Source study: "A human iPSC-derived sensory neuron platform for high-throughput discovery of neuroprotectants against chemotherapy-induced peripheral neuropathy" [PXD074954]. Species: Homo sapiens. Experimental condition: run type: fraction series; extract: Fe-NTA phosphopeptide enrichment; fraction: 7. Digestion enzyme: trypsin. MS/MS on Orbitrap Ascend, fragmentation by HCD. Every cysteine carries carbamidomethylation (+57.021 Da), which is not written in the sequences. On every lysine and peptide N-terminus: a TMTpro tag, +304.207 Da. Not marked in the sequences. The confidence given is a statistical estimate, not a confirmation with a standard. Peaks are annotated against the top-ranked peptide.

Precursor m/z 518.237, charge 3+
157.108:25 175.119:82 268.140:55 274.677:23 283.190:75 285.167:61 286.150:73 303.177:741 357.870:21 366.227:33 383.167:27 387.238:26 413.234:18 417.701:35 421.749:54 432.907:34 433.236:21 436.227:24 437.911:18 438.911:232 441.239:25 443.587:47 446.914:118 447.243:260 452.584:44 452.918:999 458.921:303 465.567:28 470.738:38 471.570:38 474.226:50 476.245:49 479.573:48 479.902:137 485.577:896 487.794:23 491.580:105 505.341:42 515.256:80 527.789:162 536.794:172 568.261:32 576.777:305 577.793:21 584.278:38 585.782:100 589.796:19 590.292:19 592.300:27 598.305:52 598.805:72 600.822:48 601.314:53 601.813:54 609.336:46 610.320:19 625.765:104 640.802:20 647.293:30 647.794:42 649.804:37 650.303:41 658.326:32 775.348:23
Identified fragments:
157.108  y1-18
175.119  y1
285.167  y2-18
286.150  y2-17
303.177  y2
387.238  b4-98(2+)
436.227  b4(2+)
470.738  b5-98(2+)
485.577  precursor-98(3+)
515.256  y4
576.777  b7-98(2+)
584.278  y5-98
625.765  b7(2+)
640.802  b8-98(2+)
Possible sequences:
* S(ph)RSRS(ph)PDQR, probability 0.50
* SRS(ph)RS(ph)PDQR, probability 0.45
From protein: Tight junction protein 1 (TJP1, Q07157)
Organism: Homo sapiens
Neutral mass: 1551.689 Da